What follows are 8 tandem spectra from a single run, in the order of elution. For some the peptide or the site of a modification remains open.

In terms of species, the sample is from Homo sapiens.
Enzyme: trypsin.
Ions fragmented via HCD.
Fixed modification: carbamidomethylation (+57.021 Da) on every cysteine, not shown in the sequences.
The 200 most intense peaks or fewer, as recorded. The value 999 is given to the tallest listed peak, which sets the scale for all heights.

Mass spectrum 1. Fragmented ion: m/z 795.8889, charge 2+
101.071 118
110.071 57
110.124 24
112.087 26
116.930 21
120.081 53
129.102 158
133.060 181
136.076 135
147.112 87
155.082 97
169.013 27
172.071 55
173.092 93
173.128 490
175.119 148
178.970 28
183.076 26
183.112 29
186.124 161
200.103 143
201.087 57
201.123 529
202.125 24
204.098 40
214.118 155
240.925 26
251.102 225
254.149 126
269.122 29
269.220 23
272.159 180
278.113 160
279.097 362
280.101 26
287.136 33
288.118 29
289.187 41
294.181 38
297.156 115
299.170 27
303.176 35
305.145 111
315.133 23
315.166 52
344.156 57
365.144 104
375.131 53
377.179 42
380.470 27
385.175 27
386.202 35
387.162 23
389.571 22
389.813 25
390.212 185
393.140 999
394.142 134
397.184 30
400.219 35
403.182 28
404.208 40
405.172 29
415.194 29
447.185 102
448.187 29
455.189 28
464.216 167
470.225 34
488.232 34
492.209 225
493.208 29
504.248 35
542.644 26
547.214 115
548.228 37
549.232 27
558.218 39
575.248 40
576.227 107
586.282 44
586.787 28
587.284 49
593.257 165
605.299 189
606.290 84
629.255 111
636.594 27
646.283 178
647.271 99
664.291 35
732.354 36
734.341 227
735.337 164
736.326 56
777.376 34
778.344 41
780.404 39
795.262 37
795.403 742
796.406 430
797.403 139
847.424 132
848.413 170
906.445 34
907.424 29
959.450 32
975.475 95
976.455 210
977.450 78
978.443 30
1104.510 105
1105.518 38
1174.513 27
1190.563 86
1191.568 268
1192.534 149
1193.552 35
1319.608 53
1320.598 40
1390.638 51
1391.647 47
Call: TVAQSQQ(+0.98)LETNSQR
Confidence: 0.70
Next best: TVAQSQ(+0.98)QLETNSQR (prob. 0.25)
Ion assignments, taking the likeliest candidate:
101.071: Imm-Q
112.087: Imm-R-NH3
173.128: a2
175.119: y1
183.112: b2-H2O
201.123: b2
202.125: b2+i
254.149: b3-H2O
269.122: AQS-H2O internal
272.159: b3
287.136: AQS internal
299.170: VAQ internal
303.176: y2
344.156: QSQ internal
386.202: VAQS internal
390.212: y3
400.219: b4
415.194: AQSQ internal
470.225: b5-NH3
504.248: y4
587.284: y5-H2O
605.299: y5
734.341: y6
847.424: y7
959.450: y8-NH3
976.455: y8
977.450: y8+i
1104.510: y9
1105.518: y9+i
1174.513: y10-NH3
1191.568: y10
1319.608: y11
1390.638: y12
1391.647: y12+i

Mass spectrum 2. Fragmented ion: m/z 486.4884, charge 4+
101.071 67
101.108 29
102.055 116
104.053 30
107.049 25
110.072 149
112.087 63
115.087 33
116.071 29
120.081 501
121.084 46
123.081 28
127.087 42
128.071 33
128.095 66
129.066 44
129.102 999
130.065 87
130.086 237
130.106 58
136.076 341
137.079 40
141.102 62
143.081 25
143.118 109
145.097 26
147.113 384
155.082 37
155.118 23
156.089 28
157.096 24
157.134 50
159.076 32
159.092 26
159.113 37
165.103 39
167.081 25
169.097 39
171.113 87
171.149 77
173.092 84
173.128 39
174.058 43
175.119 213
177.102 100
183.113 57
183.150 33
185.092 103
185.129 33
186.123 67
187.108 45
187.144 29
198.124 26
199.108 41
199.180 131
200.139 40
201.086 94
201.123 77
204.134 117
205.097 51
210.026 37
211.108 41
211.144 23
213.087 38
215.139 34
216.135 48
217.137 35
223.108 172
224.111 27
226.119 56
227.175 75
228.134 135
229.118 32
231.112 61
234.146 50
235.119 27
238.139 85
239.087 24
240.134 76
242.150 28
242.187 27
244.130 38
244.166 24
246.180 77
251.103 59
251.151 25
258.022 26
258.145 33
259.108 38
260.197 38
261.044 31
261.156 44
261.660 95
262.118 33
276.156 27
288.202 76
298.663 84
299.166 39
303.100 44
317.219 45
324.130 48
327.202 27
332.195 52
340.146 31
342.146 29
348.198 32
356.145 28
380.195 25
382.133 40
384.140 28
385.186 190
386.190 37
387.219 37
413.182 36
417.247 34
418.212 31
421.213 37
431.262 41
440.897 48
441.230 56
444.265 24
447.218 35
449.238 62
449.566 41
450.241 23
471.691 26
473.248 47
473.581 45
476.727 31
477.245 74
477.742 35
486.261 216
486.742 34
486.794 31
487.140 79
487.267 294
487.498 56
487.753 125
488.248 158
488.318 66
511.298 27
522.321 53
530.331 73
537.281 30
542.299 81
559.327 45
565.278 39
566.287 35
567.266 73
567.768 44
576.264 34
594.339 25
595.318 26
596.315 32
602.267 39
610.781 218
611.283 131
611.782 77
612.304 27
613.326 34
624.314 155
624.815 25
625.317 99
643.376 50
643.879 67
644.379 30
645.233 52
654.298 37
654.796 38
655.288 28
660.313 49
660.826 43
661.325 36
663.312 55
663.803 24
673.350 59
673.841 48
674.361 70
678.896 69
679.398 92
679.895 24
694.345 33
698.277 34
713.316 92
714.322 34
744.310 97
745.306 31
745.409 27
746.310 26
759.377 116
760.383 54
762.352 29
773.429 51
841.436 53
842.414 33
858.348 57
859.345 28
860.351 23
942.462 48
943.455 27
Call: SKGFGFVSYEKHEDANK
Confidence: 0.99
Ion assignments:
101.108: Imm-K
102.055: Imm-E
110.072: Imm-H
120.081: Imm-F
121.084: Imm-F+i
129.102: y1-H2O
130.086: y1-NH3
130.106: y1-H2O+i
136.076: Imm-Y
137.079: Imm-Y+i
147.113: y1
198.124: b2-H2O
199.108: b2-NH3
216.135: b2
244.130: y2-NH3
261.156: y2
262.118: GFG internal
332.195: y3
382.133: HED internal
421.213: y7^2
447.218: y4
476.727: y8-H2O^2
477.245: b5
567.266: y9^2
567.768: y9^2+i
576.264: y5
596.315: a6
602.267: y10-NH3^2
610.781: y10^2
611.283: y10^2+i
611.782: y10^2+2i
624.314: b6
625.317: b6+i
660.313: y11^2
713.316: y6
714.322: y6+i
762.352: y13^2

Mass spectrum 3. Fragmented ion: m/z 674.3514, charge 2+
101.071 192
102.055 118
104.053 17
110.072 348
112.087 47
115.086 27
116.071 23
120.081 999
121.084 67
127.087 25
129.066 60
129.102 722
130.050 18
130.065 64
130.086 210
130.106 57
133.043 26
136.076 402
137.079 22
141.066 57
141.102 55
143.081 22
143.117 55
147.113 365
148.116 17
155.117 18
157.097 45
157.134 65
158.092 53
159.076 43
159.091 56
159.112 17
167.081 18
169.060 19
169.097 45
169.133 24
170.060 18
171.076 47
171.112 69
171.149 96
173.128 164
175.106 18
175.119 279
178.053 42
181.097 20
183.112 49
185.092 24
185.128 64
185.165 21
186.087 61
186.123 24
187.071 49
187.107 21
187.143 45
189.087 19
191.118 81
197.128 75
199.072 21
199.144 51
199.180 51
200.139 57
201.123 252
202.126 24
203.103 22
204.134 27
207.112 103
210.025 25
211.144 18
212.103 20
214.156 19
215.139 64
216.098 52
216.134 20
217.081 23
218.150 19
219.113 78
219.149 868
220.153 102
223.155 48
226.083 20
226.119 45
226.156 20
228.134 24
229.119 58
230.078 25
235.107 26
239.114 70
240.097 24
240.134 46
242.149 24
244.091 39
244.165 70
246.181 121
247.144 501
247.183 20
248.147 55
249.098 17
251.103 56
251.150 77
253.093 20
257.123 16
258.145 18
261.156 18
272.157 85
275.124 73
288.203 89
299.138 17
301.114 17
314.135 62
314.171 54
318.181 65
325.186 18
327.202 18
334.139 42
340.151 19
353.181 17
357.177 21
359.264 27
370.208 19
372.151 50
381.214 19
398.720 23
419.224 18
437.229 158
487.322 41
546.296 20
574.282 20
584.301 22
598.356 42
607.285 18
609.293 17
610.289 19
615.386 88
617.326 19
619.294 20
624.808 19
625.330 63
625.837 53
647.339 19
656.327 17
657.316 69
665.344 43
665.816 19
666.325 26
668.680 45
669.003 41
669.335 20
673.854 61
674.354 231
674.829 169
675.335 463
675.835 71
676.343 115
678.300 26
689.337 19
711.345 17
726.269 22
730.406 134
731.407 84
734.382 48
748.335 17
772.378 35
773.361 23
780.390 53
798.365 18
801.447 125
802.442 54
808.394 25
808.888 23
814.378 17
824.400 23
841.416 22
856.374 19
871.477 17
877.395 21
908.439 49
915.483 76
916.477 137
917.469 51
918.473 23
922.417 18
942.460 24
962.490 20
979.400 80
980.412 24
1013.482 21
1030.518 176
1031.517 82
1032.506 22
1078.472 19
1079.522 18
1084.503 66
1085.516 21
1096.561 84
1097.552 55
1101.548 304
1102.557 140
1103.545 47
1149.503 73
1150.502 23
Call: VFANN(+0.98)ADQQLVK
Confidence: 0.80
Next best: VFAN(+0.98)NADQQLVK (prob. 0.15)
Ion assignments, taking the likeliest candidate:
101.071: Imm-Q
120.081: Imm-F
121.084: Imm-F+i
129.102: y1-H2O
130.086: y1-NH3
147.113: y1
148.116: y1+i
219.149: a2
220.153: a2+i
246.181: y2
247.144: b2
247.183: y2+i
248.147: b2+i
301.114: ANN(+0.98) internal
318.181: b3
359.264: y3
370.208: QQL internal
372.151: DQQ internal
487.322: y4
598.356: y5-NH3
615.386: y5
624.808: y11^2
665.344: precursor-H2O^2
730.406: y6
731.407: y6+i
801.447: y7
916.477: y8
1013.482: y9-NH3
1030.518: y9
1031.517: y9+i
1084.503: b10-H2O
1085.516: b10-H2O+i
1101.548: y10
1102.557: y10+i

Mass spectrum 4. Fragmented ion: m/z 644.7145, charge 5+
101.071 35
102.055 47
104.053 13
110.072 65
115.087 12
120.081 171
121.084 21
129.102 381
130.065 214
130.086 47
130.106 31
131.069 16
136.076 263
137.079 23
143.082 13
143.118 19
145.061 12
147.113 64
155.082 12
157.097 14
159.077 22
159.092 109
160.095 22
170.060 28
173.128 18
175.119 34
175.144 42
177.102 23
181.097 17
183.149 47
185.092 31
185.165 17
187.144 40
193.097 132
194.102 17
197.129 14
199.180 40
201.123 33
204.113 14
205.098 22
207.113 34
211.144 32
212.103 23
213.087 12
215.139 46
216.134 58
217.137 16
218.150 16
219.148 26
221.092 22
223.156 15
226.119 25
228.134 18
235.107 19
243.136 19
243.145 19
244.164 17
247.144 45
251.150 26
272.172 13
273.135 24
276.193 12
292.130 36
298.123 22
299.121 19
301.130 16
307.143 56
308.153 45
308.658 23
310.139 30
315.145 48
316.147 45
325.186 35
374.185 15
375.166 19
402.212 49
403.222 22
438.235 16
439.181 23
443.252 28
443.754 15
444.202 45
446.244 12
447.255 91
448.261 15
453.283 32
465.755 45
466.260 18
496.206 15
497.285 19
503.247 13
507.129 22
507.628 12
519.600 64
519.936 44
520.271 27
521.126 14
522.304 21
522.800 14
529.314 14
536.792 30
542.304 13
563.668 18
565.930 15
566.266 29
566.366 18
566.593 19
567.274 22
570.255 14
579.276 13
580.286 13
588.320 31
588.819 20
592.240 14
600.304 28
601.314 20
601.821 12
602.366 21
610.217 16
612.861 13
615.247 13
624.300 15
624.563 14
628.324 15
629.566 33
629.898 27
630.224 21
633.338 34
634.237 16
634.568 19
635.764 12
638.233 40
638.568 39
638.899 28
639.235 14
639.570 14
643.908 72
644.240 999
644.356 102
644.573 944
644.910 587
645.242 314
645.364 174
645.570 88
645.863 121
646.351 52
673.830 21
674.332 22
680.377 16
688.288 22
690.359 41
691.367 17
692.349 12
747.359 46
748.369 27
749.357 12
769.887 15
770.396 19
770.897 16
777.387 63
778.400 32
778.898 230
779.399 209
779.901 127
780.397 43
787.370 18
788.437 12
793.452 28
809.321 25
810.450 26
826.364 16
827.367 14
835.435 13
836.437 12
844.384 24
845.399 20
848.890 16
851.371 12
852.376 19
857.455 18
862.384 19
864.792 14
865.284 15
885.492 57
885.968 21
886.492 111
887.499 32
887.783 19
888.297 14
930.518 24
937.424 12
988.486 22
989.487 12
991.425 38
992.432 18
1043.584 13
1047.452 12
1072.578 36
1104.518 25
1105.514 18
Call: GYKPPDEGPSEYQTIPLNKIEDFGVHCK isolated at M+1
Confidence: 0.75
Next best: GYKPPDEGPSEYQ(+0.98)TIPLNKIEDFGVHCK (prob. 0.10)
Ion assignments, taking the likeliest candidate:
101.071: Imm-Q
102.055: Imm-E
110.072: Imm-H
120.081: Imm-F
121.084: Imm-F+i
129.102: y1-H2O
130.086: y1-NH3
130.106: y1-H2O+i
136.076: Imm-Y
137.079: Imm-Y+i
147.113: y1
193.097: a2
194.102: a2+i
221.092: b2
307.143: y2
310.139: PPD internal
325.186: PLN internal
374.185: y6^2
438.235: KPPD internal
439.181: PPDE internal
444.202: y3
446.244: b4
453.283: PLNK internal
496.206: PPDEG internal
519.600: y13^3
519.936: y13^3+i
520.271: y13^3+2i
566.366: PLNKI internal
570.255: b11-H2O^2
673.830: y11^2
674.332: y11^2+i
747.359: y6
748.369: y6+i
769.887: y13-H2O^2
770.396: y13-H2O^2+i
770.897: y13-H2O^2+2i
778.898: y13^2
779.399: y13^2+i
779.901: y13^2+2i
780.397: y13^2+3i
787.370: b7
826.364: b8-H2O
827.367: b8-H2O+i
835.435: y14^2
844.384: b8
862.384: y7
885.968: y15^2
991.425: y8
992.432: y8+i
1104.518: y9
1105.514: y9+i

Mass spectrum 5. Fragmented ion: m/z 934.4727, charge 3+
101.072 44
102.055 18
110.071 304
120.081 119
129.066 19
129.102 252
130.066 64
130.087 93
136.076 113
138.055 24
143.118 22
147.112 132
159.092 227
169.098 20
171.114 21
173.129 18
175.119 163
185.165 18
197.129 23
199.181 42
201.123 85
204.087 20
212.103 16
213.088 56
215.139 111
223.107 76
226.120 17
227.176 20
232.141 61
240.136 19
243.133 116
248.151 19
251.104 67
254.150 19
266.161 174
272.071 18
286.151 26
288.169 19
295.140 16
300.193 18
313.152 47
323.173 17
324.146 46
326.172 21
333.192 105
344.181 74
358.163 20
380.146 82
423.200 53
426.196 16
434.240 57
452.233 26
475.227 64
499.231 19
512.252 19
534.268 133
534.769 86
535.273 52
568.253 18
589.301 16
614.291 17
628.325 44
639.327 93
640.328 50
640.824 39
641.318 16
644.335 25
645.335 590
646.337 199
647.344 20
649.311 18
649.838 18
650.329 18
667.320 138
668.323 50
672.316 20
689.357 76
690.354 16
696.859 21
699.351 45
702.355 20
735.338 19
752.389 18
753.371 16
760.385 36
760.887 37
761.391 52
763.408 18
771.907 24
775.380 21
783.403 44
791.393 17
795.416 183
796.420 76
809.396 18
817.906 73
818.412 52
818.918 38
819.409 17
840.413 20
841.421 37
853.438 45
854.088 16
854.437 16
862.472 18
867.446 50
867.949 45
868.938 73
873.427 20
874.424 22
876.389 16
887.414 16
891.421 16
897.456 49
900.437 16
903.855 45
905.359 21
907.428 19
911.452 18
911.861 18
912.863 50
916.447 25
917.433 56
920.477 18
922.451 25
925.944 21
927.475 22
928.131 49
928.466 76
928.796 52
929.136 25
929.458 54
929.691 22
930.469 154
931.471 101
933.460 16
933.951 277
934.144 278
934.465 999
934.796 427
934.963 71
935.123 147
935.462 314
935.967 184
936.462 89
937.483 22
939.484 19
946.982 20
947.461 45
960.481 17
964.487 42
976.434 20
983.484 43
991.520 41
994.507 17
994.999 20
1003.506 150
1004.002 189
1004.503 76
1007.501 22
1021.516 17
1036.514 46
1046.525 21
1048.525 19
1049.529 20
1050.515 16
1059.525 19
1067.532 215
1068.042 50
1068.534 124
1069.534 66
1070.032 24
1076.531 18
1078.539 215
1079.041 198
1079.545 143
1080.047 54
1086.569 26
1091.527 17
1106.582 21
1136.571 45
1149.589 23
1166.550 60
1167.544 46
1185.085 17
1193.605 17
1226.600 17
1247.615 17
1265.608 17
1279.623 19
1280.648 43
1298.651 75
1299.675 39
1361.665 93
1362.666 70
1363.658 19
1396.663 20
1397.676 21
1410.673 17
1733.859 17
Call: IETWHKPDLGTLENVHGLDPNTWK isolated at M+1
Confidence: 0.90
Ion assignments:
102.055: Imm-E
110.071: Imm-H
129.102: y1-H2O
130.087: y1-NH3
143.118: LG-CO internal
147.112: y1
159.092: Imm-W
171.114: LG internal
212.103: PN internal
213.088: PD internal
215.139: a2
243.133: b2
266.161: HK internal
295.140: PNT-H2O internal
313.152: PNT internal
323.173: y5^2
324.146: WH internal
326.172: b3-H2O
333.192: y2
344.181: b3
423.200: HGLD internal
434.240: y3
499.231: PNTW internal
512.252: b4-H2O
534.268: y9^2
534.769: y9^2+i
535.273: y9^2+2i
589.301: b10^2
639.327: a5
640.328: a5+i
645.335: y5
646.337: y5+i
647.344: y5+2i
649.311: b5-H2O
667.320: b5
668.323: b5+i
753.371: y13-NH3^2
760.887: b13^2
761.391: b13^2+i
795.416: b6
796.420: b6+i
809.396: b14-NH3^2
817.906: b14^2
818.412: b14^2+i
818.918: b14^2+2i
867.446: b15^2
867.949: b15^2+i
897.456: y16^2
927.475: b16-NH3^2
928.131: precursor-H2O^3
928.466: precursor-H2O^3+i
928.796: precursor-H2O^3+2i
929.136: precursor-H2O^3+3i
930.469: y8
931.471: y8+i
934.144: precursor^3
964.487: b17^2
994.507: y18-H2O^2
1003.506: y18^2
1004.002: y18^2+i
1004.503: y18^2+2i
1007.501: b8
1049.529: y9-H2O
1067.532: y9
1068.534: y9+i
1069.534: y9+2i
1078.539: b19^2
1079.041: b19^2+i
1079.545: b19^2+2i
1080.047: b19^2+3i
1280.648: y11

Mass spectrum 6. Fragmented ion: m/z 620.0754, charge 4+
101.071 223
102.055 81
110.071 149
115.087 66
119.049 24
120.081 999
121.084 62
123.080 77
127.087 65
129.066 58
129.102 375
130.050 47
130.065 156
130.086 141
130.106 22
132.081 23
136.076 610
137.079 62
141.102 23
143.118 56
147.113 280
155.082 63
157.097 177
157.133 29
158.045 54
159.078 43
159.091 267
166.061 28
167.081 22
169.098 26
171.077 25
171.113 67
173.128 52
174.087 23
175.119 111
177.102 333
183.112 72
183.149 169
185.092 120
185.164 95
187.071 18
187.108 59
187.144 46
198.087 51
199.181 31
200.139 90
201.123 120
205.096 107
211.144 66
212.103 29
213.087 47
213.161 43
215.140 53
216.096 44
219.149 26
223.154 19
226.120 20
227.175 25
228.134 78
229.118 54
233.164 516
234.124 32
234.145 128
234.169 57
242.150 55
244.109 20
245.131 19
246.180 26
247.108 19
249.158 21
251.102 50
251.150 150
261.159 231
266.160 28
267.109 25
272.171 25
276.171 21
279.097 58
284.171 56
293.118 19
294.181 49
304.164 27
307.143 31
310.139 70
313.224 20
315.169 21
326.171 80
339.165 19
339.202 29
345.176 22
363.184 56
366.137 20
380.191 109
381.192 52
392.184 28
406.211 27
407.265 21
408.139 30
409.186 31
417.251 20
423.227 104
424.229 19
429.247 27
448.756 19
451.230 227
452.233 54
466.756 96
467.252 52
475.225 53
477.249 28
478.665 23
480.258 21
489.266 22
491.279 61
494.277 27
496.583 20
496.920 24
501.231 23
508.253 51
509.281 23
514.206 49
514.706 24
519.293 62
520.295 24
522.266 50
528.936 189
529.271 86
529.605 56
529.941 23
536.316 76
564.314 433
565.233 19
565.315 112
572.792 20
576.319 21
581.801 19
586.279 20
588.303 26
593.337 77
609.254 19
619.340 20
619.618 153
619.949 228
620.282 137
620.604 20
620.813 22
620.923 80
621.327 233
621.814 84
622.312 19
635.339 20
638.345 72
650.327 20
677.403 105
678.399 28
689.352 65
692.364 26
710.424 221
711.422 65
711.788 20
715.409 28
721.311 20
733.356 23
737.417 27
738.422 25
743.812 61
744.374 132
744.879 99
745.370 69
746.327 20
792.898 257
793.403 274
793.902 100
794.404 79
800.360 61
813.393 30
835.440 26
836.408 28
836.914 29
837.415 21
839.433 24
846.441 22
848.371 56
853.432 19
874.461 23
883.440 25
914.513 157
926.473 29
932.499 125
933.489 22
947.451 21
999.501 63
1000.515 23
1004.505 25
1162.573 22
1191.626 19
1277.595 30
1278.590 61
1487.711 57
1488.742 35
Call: IHEAIIQSPPIDYFDVFKESK isolated at M+1
Confidence: 0.90
Ion assignments:
101.071: Imm-Q
102.055: Imm-E
110.071: Imm-H
120.081: Imm-F
121.084: Imm-F+i
129.102: y1-H2O
130.086: y1-NH3
136.076: Imm-Y
137.079: Imm-Y+i
147.113: y1
223.154: a2
226.120: b4^2
234.145: y2
251.150: b2
326.171: PID internal
339.202: b6^2
345.176: y3-H2O
363.184: y3
380.191: b3
381.192: b3+i
392.184: IDY internal
451.230: b4
452.233: b4+i
491.279: y4
496.583: y12^3
496.920: y12^3+i
528.936: y13^3
529.271: y13^3+i
529.605: y13^3+2i
529.941: y13^3+3i
536.316: a5
564.314: b5
565.315: b5+i
572.792: y9-H2O^2
581.801: y9^2
638.345: y5
677.403: b6
733.356: PPIDYF internal
737.417: y6
738.422: y6+i
744.374: y12^2
744.879: y12^2+i
792.898: y13^2
793.403: y13^2+i
793.902: y13^2+2i
794.404: y13^2+3i
836.408: y14^2
836.914: y14^2+i
837.415: y14^2+2i
874.461: b8-H2O
999.501: y8
1162.573: y9
1277.595: y10
1278.590: y10+i

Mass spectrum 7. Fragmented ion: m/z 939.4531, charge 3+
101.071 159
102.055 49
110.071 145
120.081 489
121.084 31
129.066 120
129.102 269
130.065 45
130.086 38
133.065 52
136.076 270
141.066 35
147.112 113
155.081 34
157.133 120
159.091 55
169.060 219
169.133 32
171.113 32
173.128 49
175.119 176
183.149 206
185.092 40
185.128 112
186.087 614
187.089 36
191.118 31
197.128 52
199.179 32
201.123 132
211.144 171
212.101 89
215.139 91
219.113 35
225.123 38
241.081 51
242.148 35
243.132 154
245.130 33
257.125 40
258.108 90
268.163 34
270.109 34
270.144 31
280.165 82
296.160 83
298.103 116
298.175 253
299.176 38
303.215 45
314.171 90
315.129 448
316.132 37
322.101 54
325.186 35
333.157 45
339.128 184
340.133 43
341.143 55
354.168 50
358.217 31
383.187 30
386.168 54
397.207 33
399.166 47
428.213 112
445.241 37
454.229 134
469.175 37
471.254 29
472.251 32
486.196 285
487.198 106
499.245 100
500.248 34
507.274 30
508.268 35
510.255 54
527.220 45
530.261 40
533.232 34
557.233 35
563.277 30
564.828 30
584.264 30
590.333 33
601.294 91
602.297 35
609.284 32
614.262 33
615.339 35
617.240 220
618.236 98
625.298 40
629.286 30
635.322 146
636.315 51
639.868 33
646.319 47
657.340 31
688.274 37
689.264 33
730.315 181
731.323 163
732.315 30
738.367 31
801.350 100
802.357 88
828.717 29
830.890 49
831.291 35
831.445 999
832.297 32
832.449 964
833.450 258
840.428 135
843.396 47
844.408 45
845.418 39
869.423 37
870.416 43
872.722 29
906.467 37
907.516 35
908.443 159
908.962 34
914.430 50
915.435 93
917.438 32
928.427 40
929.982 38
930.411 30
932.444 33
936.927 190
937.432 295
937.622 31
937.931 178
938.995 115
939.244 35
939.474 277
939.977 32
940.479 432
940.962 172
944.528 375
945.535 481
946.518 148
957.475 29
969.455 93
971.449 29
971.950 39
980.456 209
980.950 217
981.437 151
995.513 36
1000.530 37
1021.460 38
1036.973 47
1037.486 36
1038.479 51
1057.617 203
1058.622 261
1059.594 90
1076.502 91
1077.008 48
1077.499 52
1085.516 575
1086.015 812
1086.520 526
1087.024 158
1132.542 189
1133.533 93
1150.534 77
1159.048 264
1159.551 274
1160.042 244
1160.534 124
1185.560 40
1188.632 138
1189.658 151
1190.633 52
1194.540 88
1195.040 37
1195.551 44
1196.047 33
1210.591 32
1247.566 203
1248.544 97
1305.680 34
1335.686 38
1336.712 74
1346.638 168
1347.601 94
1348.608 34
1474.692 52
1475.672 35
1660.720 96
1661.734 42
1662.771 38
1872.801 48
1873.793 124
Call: GQELAFPLSPDWQVDYESYTWRK isolated at M+1
Confidence: 0.90
Ion assignments:
101.071: Imm-Q
102.055: Imm-E
120.081: Imm-F
121.084: Imm-F+i
129.102: y1-H2O
130.086: y1-NH3
136.076: Imm-Y
147.112: y1
159.091: Imm-W
169.060: b2-NH3
186.087: b2
187.089: b2+i
280.165: PLS-H2O internal
296.160: ELA-H2O internal
298.103: b3-NH3
298.175: PLS internal
299.176: PLS internal+i
303.215: y2
314.171: ELA internal
315.129: b3
316.132: b3+i
399.166: PDW internal
428.213: b4
445.241: FPLS internal
471.254: a5
486.196: SPDW internal
487.198: SPDW internal+i
499.245: b5
500.248: b5+i
510.255: PLSPD internal
527.220: PDWQ internal
590.333: y4
629.286: b6-NH3
646.319: b6
830.890: y12^2
840.428: y6
928.427: y14-NH3^2
936.927: y14^2
937.432: y14^2+i
937.931: y14^2+2i
971.449: y15-H2O^2
971.950: y15-H2O^2+i
980.456: y15^2
980.950: y15^2+i
1036.973: y16^2
1076.502: y17-H2O^2
1077.008: y17-H2O^2+i
1085.516: y17^2
1086.015: y17^2+i
1086.520: y17^2+2i
1087.024: y17^2+3i
1132.542: y8
1150.534: y18-NH3^2
1159.048: y18^2
1159.551: y18^2+i
1185.560: y19-H2O^2
1247.566: y9
1346.638: y10
1474.692: y11

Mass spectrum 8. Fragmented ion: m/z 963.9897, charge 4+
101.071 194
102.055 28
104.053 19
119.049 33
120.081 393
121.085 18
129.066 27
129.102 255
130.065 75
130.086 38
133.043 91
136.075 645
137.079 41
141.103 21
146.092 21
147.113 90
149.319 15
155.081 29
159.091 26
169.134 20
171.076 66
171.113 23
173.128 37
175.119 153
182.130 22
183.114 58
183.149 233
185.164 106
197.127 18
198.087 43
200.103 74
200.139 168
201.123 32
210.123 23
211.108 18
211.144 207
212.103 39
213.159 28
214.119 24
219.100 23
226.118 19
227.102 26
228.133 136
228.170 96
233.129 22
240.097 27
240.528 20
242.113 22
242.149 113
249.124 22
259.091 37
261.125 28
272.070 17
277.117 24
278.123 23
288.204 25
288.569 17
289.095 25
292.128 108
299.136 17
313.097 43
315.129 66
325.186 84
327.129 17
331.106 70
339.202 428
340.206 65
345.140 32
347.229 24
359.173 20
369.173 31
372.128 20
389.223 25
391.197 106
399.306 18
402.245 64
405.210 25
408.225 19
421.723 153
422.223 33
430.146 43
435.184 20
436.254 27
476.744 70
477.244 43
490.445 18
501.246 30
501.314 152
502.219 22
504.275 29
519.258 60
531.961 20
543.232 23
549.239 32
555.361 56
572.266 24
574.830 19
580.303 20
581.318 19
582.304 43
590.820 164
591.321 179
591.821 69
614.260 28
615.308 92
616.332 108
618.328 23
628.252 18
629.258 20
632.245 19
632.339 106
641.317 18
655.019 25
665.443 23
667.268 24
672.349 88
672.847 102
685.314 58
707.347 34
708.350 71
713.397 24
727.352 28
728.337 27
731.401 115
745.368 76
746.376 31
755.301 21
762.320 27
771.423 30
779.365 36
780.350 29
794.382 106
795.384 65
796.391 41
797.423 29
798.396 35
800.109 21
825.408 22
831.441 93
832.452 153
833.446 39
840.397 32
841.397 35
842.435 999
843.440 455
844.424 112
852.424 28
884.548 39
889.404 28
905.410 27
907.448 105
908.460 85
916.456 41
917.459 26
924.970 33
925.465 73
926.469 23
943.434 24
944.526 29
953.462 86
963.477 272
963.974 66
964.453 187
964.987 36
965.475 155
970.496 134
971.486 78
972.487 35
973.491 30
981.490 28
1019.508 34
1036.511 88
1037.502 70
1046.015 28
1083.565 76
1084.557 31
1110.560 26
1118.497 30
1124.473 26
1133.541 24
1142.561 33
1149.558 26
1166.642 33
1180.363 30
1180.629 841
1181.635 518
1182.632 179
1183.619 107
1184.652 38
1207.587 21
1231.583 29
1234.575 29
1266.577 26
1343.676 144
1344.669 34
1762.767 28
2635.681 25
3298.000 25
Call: QVYQIVKPLNPNFCFLQCTSAYPLQPEDVNLR isolated at M+1
Confidence: 0.90
Ion assignments:
101.071: a1
102.055: Imm-E
120.081: Imm-F
121.085: Imm-F+i
133.043: Imm-C(cam)
136.075: Imm-Y
137.079: Imm-Y+i
175.119: y1
183.149: PL-CO internal
185.164: IV-CO internal
200.139: a2
210.123: b2-H2O
211.108: b2-NH3
211.144: PL internal
212.103: NP internal
213.159: IV internal
214.119: VN internal
226.118: QP internal
227.102: PE internal
228.133: b2
228.170: VK internal
233.129: YP-CO internal
242.149: QI internal
261.125: YP internal
288.204: y2
289.095: QC internal
292.128: YQ internal
325.186: PLN internal
339.202: PLQ internal
340.206: PLQ internal+i
359.173: PNF internal
391.197: b3
402.245: y3
405.210: YQI internal
421.723: y7^2
422.223: y7^2+i
436.254: PLQP internal
476.744: y8-H2O^2
477.244: y8-H2O^2+i
501.246: b4-H2O
501.314: y4
519.258: b4
582.304: y10-NH3^2
590.820: y10^2
591.321: y10^2+i
591.821: y10^2+2i
615.308: b5-NH3
616.332: y5
632.339: b5
672.349: y11^2
672.847: y11^2+i
713.397: b6-H2O
731.401: b6
771.423: b13^2
825.408: y7-NH3
842.435: y7
843.440: y7+i
916.456: b15-NH3^2
924.970: b15^2
925.465: b15^2+i
953.462: y8-NH3
970.496: y8
1083.565: y9
1166.642: b10-NH3
1180.629: y10
1181.635: y10+i
1182.632: y10+2i
1343.676: y11
1344.669: y11+i